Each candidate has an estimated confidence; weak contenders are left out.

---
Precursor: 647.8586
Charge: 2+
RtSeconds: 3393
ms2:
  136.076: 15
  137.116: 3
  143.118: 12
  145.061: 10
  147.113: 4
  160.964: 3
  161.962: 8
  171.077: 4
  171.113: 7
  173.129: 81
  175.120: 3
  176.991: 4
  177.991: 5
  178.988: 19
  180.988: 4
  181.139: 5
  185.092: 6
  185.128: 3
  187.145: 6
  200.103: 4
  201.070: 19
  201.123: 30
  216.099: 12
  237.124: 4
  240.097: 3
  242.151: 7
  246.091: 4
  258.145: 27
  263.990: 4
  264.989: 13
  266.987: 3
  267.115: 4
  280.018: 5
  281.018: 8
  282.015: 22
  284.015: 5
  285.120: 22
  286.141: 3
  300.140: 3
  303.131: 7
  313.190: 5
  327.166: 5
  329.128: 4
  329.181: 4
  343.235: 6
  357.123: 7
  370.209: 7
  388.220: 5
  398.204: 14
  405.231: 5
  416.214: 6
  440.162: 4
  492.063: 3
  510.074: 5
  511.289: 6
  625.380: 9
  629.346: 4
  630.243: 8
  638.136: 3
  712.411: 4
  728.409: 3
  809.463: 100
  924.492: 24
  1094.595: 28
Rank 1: TVGIDPSPFTVR(+6) - 99%
Elemental formula: C52[13C]6H93N15O18
Monoisotopic mass: 1293.7024 Da
Explained intensity: 50%
Source protein: Polyphosphoinositide phosphatase (FIG4, Q92562)
Identified fragments: {"143.12": "int GI-CO", "171.11": "int GI", "173.13": "a2", "181.14": "y1", "185.09": "int PS", "201.12": "b2", "258.15": "b3", "286.14": "int GID", "405.23": "y7^2", "625.38": "y5", "712.41": "y6", "809.46": "y7", "924.49": "y8", "1094.60": "y10"}

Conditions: Material from Homo sapiens was analysed. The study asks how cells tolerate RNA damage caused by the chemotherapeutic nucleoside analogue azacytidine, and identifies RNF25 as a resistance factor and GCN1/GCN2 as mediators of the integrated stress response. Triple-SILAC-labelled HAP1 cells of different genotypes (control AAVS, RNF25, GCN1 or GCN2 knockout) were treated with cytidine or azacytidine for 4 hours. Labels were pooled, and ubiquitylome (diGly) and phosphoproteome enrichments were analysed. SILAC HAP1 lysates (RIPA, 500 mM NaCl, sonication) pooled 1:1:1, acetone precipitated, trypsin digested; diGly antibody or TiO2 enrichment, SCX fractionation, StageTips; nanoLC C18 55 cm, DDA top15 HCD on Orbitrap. Sample details: strain: HAP1; material: cells; dose: 5 µM; time: 4 hours; extract: diGly (ubiquitin remnant) peptide enrichment. The peptides come from proteins digested with trypsin. Fragmentation was carried out by HCD, with Q Exactive Plus as the instrument.